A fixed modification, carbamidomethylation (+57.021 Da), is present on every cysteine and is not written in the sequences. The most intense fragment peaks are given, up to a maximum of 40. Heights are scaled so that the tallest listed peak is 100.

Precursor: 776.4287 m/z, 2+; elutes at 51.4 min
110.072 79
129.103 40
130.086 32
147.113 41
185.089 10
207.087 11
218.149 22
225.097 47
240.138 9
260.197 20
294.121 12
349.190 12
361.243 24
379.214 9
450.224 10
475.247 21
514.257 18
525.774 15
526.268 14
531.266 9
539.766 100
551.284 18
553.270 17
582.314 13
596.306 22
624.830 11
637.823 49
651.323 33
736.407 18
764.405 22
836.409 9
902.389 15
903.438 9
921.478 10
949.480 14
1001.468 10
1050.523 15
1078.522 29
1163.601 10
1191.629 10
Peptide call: VREEHIGQEITLK
Confidence in the match: 99%
Explained intensity: 65%; Backbone bonds with an ion: 8 of 12; Taxon: Streptococcus pneumoniae; Measured neutral mass: 1550.843 Da
Labelled peaks: [(147.113, "y1"), (260.197, "y2"), (361.243, "y3"), (514.257, "b4"), (651.323, "b5"), (764.405, "b6"), (949.480, "b8"), (475.247, "b8^2"), (1078.522, "b9"), (539.766, "b9^2"), (1191.629, "b10"), (596.306, "b10^2"), (129.103, "y1-18"), (130.086, "y1-17"), (637.823, "b11-18^2"), (736.407, "a6"), (110.072, "immonium H")]
Probably mixed in: HSSIQYEGVTTMAK [z=2] - y2 218.149, b2 225.097, y3 349.190, y5 551.284, b5 553.270, b9 1001.468

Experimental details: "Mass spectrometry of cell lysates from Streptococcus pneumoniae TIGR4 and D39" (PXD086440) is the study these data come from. Species in the dataset: Streptococcus pneumoniae TIGR4 and Streptococcus pneumoniae D39. Cell lysates of Streptococcus pneumoniae strains TIGR4, a TIGR4 prp deletion mutant and D39 were fractionated by size-exclusion chromatography to identify an unknown protease. Protein bands from SDS-PAGE of the collected fractions were excised and identified by LC-MS/MS. Conditions of this sample: strain: D39; genotype: wild type; material: cell lysate; extract: size-exclusion fractions 4-5, >10 kDa, SDS-PAGE band. Protease for the digest: trypsin. The instrument in this experiment was Q Exactive HF.